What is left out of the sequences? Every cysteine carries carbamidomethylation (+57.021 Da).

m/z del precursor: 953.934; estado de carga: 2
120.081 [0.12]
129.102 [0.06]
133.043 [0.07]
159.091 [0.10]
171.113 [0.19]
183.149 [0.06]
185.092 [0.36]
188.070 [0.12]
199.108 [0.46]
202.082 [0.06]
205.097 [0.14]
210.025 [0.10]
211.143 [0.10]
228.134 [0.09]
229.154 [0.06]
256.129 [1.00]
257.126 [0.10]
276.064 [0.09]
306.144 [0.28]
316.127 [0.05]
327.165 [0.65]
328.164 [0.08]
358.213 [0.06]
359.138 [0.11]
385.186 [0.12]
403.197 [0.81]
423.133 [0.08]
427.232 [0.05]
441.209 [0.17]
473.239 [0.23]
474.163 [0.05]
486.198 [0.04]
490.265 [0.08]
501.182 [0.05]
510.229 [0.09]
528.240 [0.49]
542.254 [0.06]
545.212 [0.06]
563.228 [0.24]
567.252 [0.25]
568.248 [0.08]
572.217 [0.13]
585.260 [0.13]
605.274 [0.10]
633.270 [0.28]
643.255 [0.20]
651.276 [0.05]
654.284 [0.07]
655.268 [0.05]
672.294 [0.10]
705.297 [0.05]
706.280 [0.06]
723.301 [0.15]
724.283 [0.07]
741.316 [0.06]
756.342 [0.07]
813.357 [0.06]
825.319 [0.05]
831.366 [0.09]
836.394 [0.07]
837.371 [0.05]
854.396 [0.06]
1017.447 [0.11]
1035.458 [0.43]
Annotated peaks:
- 205.10: y1
- 306.14: y2
- 403.20: y3
- 563.23: y4
- 825.32: y6
- 1035.46: y8
- 185.09: b2
- 256.13: b3
- 327.17: b4
- 441.21: b5
- 528.24: b6
- 585.26: b7
- 672.29: b8
- 385.19: y3-18
- 545.21: y4-18
- 1017.45: y8-18
- 510.23: b6-18
- 567.25: b7-18
- 654.28: b8-18
- 655.27: b8-17
- 741.32: b9-18
- 854.40: b10-18
- 228.13: a3
- 171.11: int(PT-28)
- 183.15: int(LP-28)
- 199.11: int(PT)
- 202.08: int(NS)
- 211.14: int(LP)
- 257.13: int(AAN)
- 276.06: int(DC)
- 328.16: int(AAAN)
- 358.21: int(PLF)
- 359.14: int(CPT)
- 423.13: int(FDC)
- 473.24: int(PLFD)
- 474.16: int(DCPT)
- 633.27: int(PLFDC)
- 120.08: Imm-F
- 133.04: Imm-C(cam)
- 159.09: Imm-W
Interpretation: [+42.0106]-AAAANSGSSLPLFDCPTW
ID confidence: confident
Other contenders: none
Modifications: acetylation on the N-terminus
Molecular formula: C84H123N21O28S
Theoretical neutral mass: 1905.8567 Da
Backbone bonds with an ion: 13 of 17
Organism: Homo sapiens

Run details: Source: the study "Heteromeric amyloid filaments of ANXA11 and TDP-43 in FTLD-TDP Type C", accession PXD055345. This sample is of Homo sapiens origin. The sample: material: prefrontal cortex, sarkosyl-insoluble filament extract; clinical group: FTLD-TDP type C; extract: sarkosyl-insoluble, chymotrypsin digest; fraction: 1. Protease for the digest: chymotrypsin. Instrument and fragmentation method: Q Exactive Plus, HCD.